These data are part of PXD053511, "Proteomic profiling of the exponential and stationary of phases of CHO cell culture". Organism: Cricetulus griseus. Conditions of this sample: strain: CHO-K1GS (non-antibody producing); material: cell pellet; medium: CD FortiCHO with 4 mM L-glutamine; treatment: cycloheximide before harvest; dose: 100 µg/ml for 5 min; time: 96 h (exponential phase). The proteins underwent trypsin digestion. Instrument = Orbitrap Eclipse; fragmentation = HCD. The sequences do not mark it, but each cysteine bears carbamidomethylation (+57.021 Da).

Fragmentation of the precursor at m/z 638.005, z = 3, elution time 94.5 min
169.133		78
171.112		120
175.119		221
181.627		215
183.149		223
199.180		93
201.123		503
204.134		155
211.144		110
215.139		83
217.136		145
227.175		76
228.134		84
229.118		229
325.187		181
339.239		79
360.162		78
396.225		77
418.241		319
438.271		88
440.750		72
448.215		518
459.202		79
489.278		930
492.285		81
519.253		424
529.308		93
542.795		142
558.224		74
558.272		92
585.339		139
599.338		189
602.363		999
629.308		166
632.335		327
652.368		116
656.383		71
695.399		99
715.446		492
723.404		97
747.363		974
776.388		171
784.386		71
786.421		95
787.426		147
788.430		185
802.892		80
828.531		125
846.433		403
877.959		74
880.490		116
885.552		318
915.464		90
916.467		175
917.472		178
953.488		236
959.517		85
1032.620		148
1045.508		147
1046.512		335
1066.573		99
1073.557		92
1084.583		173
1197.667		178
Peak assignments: {"b2": 171.112, "y1": 175.119, "int(PLN)": 325.187, "int(APLN)": 396.225, "int(PLNL)": 438.271, "y4": 448.215, "b4": 459.202, "y5": 519.253, "b5": 558.272, "b6": 629.308, "y6": 632.335, "int(PLNLVD)": 652.368, "y7": 747.363, "y8": 846.433, "b9": 953.488, "y9": 959.517, "b10": 1066.573, "y10": 1073.557}
Top hit: GLQCVAPLNLVDLAGSER
Chance of being right: 0.99
Elemental formula: C81H138N24O27S; Share of listed intensity explained: 33%; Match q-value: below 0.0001; Order not shown by the fragments: G1-L2, Q3-C4, P7-L8, G15-E17